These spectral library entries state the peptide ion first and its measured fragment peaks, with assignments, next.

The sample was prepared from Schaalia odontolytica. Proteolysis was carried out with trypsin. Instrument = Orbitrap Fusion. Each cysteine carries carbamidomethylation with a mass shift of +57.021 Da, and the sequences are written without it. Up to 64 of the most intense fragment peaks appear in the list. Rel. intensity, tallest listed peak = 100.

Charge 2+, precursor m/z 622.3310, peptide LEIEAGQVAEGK
129.102	1	y1-H2O+
147.113	1	y1+
197.128	4	?
201.087	2	internal EA
204.134	8	y2+
215.139	48	a2+
225.123	3	b2-H2O+
243.134	72	b2+
257.123	1	?
257.125	2	internal AGQ
314.171	5	internal IEA
315.166	2	y3-H2O+
333.176	8	y3+
354.164	1	?
354.166	1	internal EIE-H2O
356.224	5	?
368.153	1	?
368.155	1	?
371.239	1	?
372.175	1	internal EIE
372.177	1	?
386.161	1	?
404.213	20	y4+
425.201	1	?
443.213	2	internal EIEA
443.214	2	?
467.223	3	?
468.213	1	?
485.250	2	?
485.253	3	?
503.282	13	y5+
529.309	2	?
556.275	5	?
567.361	6	?
598.319	2	?
613.323	2	b6+
614.308	1	?
614.313	2	y6-NH3+
631.339	3	?
631.342	2	y6+
642.392	1	?
669.357	3	?
671.341	1	y7-NH3+
685.314	2	?
688.361	54	y7+
696.403	2	?
709.349	1	?
741.384	1	b7+
742.364	1	?
759.399	89	y8+
770.452	1	?
798.402	3	?
809.488	2	?
870.430	19	y9-H2O+
885.478	2	?
888.441	97	y9+
896.519	2	?
983.505	1	?
983.516	1	y10-H2O+
1001.525	100	y10+
1112.557	6	y11-H2O+
1113.544	1	y11-NH3+
1130.560	7	?
1130.574	7	y11+
Confidence: 99%

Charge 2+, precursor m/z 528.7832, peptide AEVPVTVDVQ
130.050	39	y1-NH3+
147.076	86	y1+
169.133	17	?
173.092	25	a2+
187.107	11	?
197.128	27	?
200.103	9	?
201.087	90	b2+
201.122	7	?
211.144	8	?
213.159	7	?
228.134	8	y2-H2O+
229.154	44	?
231.116	16	?
234.108	10	?
246.145	22	y2+
280.165	21	internal PVT-H2O
284.196	11	?
296.196	12	internal VPV
298.176	28	internal PVT
299.172	17	?
300.155	15	b3+
310.211	6	?
313.186	22	?
316.150	18	internal TVD
316.187	17	?
361.172	7	y3+
367.234	5	?
379.235	17	?
385.671	6	?
387.225	7	?
397.208	7	b4+
398.240	7	?
399.669	6	?
409.281	7	?
412.254	9	?
415.221	16	internal VTVD
420.201	5	?
429.269	6	?
442.213	28	?
448.255	9	?
456.210	9	?
459.219	28	?
460.240	6	y4+
465.216	24	?
494.260	20	?
496.278	6	b5+
506.734	17	?
507.225	5	?
511.321	13	?
511.727	7	?
512.271	100	internal PVTVD
514.245	6	?
520.240	21	?
520.731	35	?
561.289	6	y5+
579.313	9	b6-H2O+
583.344	9	?
593.328	13	?
597.322	14	b6+
611.339	44	internal PVTVDV
757.408	35	y7+
811.423	9	b8+
1055.463	10	?
Confidence: 99%